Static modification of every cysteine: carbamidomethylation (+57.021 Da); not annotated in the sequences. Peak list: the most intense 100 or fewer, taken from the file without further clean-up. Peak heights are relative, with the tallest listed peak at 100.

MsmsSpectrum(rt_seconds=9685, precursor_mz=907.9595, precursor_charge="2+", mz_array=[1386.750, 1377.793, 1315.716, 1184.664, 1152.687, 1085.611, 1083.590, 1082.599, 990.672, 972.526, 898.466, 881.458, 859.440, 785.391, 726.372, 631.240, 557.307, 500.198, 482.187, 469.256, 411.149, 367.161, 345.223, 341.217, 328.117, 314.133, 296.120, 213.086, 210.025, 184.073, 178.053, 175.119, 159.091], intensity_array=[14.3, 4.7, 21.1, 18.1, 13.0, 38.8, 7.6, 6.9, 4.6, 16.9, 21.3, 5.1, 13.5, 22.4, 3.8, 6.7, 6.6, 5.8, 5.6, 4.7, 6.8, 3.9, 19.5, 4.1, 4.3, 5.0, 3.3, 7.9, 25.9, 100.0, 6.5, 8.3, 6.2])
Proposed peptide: DPDTAMVLINYIFFR
Conf.: high
PTMs: none | Elemental formula: C85H127N19O23S | Explained intensity: 41% | Backbone bonds with an ion: 10 of 14 | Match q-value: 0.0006 | Protein: Alpha-1-antitrypsin homolog (LOC106608112, A0A1S3SAE4) | Termini: one end was not made by the enzyme | Order not shown by the fragments: D1-P2, N10-I12
Assigned peaks:
y8 1085.611
y10 1315.716
y9 1184.664
y7 972.526
y11 1386.750
y6 859.440
y1 175.119
b2 213.086
b4-H2O 411.149
b6 631.240
b5 500.198
b5-H2O 482.187
int. PDT 314.133
y3 469.256
b3 328.117
int. LIN 341.217

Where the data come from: Material from Salmo salar was analysed. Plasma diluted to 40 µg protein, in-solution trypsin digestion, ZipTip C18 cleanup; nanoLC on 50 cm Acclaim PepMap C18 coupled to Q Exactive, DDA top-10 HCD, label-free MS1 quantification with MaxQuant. Sample details: material: blood plasma. Proteins were cut into peptides with trypsin. Data were collected on Q Exactive.